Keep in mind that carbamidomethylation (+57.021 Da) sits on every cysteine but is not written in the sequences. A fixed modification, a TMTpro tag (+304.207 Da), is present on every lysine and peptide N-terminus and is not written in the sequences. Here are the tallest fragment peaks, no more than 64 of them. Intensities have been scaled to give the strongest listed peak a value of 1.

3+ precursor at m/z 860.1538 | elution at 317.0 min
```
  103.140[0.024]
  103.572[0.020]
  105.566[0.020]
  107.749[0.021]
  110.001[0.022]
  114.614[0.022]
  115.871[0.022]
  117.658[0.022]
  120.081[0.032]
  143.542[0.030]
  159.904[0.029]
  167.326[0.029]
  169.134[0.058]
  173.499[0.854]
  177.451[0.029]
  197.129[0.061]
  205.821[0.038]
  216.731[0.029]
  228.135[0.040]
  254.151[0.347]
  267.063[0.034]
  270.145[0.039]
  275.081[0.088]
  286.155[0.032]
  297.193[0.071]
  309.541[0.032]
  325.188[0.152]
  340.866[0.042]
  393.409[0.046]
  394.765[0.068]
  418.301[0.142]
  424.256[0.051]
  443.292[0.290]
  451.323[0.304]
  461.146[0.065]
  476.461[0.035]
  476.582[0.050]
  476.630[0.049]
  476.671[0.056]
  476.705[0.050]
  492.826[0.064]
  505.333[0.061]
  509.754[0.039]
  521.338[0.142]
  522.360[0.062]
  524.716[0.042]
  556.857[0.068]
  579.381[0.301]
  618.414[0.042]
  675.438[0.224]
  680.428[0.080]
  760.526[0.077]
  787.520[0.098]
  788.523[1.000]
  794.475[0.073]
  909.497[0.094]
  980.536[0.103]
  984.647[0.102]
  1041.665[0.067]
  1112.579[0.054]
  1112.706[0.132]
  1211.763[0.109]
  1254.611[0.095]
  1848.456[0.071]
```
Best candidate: ISLGLPVGAVINCADNTGAK
Confidence: confident
Next best: none in contention
PTMs: only the fixed ones
Formula: C100[13C]14H194N26[15N]4O34S
Intensity explained: 59%
Bond coverage: 17 of 19
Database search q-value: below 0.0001
Observed mass: 2577.440 Da
Fragment assignments:
m/z 169.134: internal PV-CO
m/z 197.129: internal PV
m/z 228.135: internal IN
m/z 254.151: internal PVG
m/z 275.081: internal NC
m/z 325.188: internal PVGA
m/z 418.301: b1
m/z 424.256: internal PVGAV
m/z 451.323: y1
m/z 461.146: internal NCAD
m/z 505.333: b2
m/z 522.360: y2
m/z 579.381: y3
m/z 618.414: b3
m/z 675.438: b4
m/z 680.428: y4
m/z 760.526: a5
m/z 788.523: b5
m/z 794.475: y5
m/z 909.497: y6
m/z 980.536: y7
m/z 984.647: b7
m/z 1041.665: b8
m/z 1112.706: b9
m/z 1211.763: b10
m/z 1254.611: y9

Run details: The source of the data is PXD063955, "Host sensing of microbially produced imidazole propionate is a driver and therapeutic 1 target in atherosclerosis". Species sampled: Mus musculus. Protein digestion was performed with trypsin. Peptides were fragmented with HCD and the spectra were recorded on Orbitrap Fusion.